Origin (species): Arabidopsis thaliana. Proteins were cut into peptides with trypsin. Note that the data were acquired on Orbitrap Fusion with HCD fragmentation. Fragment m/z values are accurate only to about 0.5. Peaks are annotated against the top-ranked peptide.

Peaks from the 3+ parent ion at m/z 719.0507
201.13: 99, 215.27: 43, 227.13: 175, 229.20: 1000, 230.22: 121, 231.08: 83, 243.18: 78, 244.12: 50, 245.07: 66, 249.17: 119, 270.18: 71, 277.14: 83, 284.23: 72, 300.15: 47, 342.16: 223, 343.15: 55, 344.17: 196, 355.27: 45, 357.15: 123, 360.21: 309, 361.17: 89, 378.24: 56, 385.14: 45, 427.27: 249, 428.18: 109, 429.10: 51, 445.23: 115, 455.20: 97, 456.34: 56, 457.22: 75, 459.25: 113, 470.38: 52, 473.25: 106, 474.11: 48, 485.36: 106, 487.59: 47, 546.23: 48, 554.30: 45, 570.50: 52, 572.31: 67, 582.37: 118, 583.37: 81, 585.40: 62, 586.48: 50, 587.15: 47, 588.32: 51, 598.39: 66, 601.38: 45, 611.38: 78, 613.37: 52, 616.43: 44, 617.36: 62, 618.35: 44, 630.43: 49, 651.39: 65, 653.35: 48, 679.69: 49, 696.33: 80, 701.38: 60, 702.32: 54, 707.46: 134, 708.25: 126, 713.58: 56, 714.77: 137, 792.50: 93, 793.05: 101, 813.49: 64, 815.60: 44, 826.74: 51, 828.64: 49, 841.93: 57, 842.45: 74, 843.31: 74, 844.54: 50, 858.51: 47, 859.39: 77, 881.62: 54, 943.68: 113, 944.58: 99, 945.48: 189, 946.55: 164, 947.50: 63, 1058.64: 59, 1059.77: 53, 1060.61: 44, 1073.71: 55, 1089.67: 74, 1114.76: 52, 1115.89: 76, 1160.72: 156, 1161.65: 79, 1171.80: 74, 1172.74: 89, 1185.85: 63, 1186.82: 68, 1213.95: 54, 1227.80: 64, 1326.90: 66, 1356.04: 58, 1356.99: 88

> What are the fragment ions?
229.20  y2
357.15  y3
470.38  y4
585.40  y5
1171.80  y10
707.46  y12^2+
792.50  y14^2+
245.07  b2
360.21  b3
473.25  b4
572.31  b5
227.13  b2-H2O
342.16  b3-H2O
455.20  b4-H2O
554.30  b5-H2O
611.38  b6-H2O
445.23  a4
361.17  b3 isotope

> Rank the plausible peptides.
EDDIVGILETEDIKDLKPL [firm]

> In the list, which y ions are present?
y2, y3, y4, y5, y10, y12 and y14.

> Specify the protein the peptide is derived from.
20 kDa chaperonin, chloroplastic (CPN20, O65282), residues 145 to 163.

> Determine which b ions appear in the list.
b2, b3, b4 and b5.

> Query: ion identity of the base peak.
m/z 229.20 is identified as y2, representing the last 2 residues (PL), charge 1+.